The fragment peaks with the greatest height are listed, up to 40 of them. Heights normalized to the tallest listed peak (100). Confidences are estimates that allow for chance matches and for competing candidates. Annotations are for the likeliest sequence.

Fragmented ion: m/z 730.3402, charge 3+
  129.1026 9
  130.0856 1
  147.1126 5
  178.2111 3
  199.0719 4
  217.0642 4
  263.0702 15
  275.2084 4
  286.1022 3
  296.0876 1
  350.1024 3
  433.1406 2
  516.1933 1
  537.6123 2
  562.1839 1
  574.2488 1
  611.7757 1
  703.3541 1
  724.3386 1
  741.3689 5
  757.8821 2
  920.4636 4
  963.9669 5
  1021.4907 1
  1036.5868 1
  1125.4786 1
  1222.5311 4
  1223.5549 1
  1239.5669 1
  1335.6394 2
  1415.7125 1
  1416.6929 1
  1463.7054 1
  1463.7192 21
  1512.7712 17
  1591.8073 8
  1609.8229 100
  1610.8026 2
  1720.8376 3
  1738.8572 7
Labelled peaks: [(147.1126, "y1 +K"), (275.2084, "y2 +K"), (1036.5868, "y8"), (1415.7125, "y11 +YSE"), (1512.7712, "y12 +P"), (1609.8229, "y13 +P"), (1738.8572, "y14 +E"), (920.4636, "y15²⁺ +T"), (963.9669, "y16²⁺ +S"), (1021.4907, "y17²⁺ +D"), (263.0702, "b2 +M[+15.9949]D"), (350.1024, "b3 +S"), (129.1026, "y1-H2O"), (130.0856, "y1-NH3"), (1591.8073, "y13-H2O"), (1720.8376, "y14-H2O"), (199.0719, "b2-CH4SO"), (286.1022, "b3-CH4SO"), (433.1406, "b4-H2O"), (516.1933, "b5-CH4SO"), (562.1839, "b5-H2O"), (724.3386, "precursor-H2O³⁺"), (574.2488, "int. PPYSE")]
Possible identities:
1. M[+15.9949]DSTEPPYSESRFEEIKK: confident
PTMs: oxidation on M1
Theoretical neutral mass: 2187.9994 Da
Intensity explained: 79%
Cleavages seen: 10 of 17
Precursor neutral mass: 2187.999 Da

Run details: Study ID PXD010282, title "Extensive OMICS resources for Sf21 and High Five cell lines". Species listed for the study: Spodoptera frugiperda and Trichoplusia ni. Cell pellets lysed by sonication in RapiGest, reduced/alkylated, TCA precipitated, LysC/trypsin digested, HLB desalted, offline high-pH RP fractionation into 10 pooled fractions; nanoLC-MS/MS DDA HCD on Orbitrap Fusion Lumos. Recorded for this sample: strain: High Five; material: cells; extract: tryptic peptides, high pH reversed-phase prefractionated; method: MaxQuant Andromeda peak list, HCD FTMS. Digested with trypsin. Note that fragments of known charge are reported as if singly charged.